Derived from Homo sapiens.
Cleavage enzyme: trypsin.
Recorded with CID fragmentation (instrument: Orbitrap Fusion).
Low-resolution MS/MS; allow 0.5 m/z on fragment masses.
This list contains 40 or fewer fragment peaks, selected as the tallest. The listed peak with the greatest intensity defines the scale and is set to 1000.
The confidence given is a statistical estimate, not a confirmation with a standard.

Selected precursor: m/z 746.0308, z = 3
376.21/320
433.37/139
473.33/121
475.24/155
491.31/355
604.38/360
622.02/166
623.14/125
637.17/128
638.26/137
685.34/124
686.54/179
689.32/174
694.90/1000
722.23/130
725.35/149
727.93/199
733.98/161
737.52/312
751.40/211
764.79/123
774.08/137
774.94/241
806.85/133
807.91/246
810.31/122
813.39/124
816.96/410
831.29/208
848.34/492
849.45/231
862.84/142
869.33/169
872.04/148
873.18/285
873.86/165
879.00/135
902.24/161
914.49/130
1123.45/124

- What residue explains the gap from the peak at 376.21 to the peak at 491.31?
  The interval measures 115.10 and matches aspartate (D), residue mass 115.03.

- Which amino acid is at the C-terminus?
  The residue is lysine (K).

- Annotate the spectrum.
  y9(2+) 694.90, b7 848.34, b13(2+) 816.96, y3 604.38, y2 491.31, y1 376.21, y11(2+) or b13-18(2+) 807.91, b7+i 849.45, y4 751.40, b7-17 831.29, b14(2+) 873.86, y12(2+) 872.04, y5 914.49, y8(2+) 637.17, b9 1123.45, b8-18(2+) or y2-18 473.33

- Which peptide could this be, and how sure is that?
  SNEYQLIDC(cam)AQYFLDK(tmt) - 99%